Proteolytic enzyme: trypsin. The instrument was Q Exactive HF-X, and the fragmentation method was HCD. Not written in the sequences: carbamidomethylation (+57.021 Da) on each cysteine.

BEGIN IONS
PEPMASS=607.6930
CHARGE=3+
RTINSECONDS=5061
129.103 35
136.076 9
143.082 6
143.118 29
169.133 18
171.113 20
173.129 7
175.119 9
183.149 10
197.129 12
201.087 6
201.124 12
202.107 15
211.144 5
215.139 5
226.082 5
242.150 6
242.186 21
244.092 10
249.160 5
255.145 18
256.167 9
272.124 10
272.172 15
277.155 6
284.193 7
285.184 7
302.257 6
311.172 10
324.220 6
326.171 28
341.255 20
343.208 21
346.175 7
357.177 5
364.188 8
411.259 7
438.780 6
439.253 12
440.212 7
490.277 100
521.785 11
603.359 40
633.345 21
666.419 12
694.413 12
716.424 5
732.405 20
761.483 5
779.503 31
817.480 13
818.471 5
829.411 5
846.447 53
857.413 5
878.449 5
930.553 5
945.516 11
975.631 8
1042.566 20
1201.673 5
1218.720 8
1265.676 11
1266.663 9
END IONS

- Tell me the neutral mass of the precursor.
  The expression (m/z − 1.00728) × 3 evaluates to 1820.057 Da.

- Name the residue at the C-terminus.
  Arginine, R.

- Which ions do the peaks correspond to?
  169.133 = int. VP-CO, 175.119 = y1, 197.129 = int. VP, 211.144 = b4-NH3²⁺, 226.082 = int. NE-H2O, 242.186 = b2, 244.092 = int. NE, 255.145 = y2-NH3, 272.172 = y2, 311.172 = int. PVN, 326.171 = int. PLD, 341.255 = b3, 343.208 = y3, 357.177 = int. NEI, 438.780 = b8²⁺, 439.253 = int. PLDL, 440.212 = int. PVNE, 490.277 = y4, 521.785 = y9²⁺, 603.359 = y5, 666.419 = b6, 732.405 = y6, 761.483 = b7-H2O, 779.503 = b7, 829.411 = y7-NH3, 846.447 = y7, 945.516 = y8, 975.631 = b9, 1042.566 = y9, 1201.673 = b11-NH3, 1218.720 = b11

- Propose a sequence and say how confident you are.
  LKVPLDLPVNEIFAPR (prob. 98%)

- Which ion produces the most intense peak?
  m/z 490.277: y4, the last 4 residues (FAPR), charge 1+.